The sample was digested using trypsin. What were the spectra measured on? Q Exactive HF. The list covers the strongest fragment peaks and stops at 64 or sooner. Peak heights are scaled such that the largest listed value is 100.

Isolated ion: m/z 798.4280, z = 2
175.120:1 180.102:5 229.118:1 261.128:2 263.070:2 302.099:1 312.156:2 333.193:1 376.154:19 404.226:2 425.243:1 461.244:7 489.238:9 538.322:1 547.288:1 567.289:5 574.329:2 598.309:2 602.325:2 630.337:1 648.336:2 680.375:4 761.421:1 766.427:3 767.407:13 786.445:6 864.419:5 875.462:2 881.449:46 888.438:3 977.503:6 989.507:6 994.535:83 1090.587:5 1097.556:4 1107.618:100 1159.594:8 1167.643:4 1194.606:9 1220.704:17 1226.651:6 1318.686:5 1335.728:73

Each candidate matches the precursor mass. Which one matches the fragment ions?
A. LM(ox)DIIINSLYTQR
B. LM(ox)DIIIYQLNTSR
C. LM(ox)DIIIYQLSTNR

A, LM(ox)DIIINSLYTQR. Matched b and y ions by option: 14 for A, 10 for B and 10 for C.

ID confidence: 0.99
Peak annotations:
175.120: y1
229.118: internal-DI
261.128: b2
263.070: internal-M(ox)D
312.156: b3-CH4SO
376.154: b3
404.226: y3
425.243: b4-CH4SO
461.244: a4
489.238: b4
538.322: b5-CH4SO
567.289: y4
574.329: a5
602.325: b5
680.375: y5
766.427: parent-CH4SO++
767.407: y6
864.419: y7-NH3
881.449: y7
977.503: y8-NH3
994.535: y8
1090.587: y9-NH3
1107.618: y9
1220.704: y10
1335.728: y11